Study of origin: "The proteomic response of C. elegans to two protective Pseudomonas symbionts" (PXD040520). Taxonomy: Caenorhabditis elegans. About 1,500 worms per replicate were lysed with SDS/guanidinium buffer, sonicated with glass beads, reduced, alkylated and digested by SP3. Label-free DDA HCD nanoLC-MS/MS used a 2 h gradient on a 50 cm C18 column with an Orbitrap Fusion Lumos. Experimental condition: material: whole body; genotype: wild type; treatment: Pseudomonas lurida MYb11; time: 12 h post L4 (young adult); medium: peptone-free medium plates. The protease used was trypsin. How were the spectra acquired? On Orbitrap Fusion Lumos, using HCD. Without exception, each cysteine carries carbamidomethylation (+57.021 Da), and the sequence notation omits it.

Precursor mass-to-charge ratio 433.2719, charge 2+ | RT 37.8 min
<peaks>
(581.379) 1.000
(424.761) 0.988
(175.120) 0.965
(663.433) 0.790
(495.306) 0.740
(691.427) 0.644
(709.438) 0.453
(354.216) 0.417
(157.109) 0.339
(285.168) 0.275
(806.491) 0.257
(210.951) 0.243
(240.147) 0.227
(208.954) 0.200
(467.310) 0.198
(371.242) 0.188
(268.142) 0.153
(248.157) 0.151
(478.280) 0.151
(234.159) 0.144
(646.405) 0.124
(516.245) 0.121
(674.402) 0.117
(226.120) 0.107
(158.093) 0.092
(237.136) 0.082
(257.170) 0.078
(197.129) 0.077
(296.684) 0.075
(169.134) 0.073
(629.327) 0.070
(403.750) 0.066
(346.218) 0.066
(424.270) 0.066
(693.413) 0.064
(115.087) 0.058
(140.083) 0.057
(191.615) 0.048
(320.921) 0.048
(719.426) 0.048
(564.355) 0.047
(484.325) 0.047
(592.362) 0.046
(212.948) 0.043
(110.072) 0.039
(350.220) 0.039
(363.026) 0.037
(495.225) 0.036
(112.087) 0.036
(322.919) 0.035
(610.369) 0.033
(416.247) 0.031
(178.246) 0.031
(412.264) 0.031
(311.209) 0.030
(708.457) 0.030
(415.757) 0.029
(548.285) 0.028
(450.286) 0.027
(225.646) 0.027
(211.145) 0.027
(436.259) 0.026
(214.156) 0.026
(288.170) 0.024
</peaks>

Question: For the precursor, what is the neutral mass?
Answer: With 1.00728 as the proton mass, (m/z − 1.00728) × 2 = 864.529 Da.

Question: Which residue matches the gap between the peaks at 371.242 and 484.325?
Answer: The two peaks differ by 113.083; this matches leucine or isoleucine (L/I), residue mass 113.084.

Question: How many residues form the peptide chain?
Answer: 7 residues long.

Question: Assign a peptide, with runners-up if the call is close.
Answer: RQPLPVR
Estimated confidence: high, 99%

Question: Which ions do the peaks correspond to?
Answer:
581.38 y(5)
424.76 prec-NH3++
175.12 y(1)
663.43 a(6)
495.31 b(4)
691.43 b(6)
709.44 y(6)
354.22 y(3)-NH3
157.11 y(1)-H2O
285.17 b(2)
467.31 a(4)
371.24 y(3)
268.14 b(2)-NH3
248.16 b(4)++
478.28 b(4)-NH3
674.40 b(6)-NH3
226.12 internal-QP
158.09 y(1)-NH3
257.17 a(2)
197.13 internal-PV
296.68 b(5)++
169.13 internal-PV-CO
346.22 b(6)++
424.27 prec-H2O++
564.36 y(5)-NH3
484.33 y(4)
592.36 b(5)
112.09 R-NH3 immonium
211.15 internal-PL
436.26 internal-QPLP
288.17 b(5)-NH3++

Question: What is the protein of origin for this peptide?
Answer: Vitellogenin-2 (vit-2, P05690), residues 535 to 541 (not unique: other genes encoding it, 1).

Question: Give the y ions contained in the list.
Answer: y1, y3, y4, y5 and y6.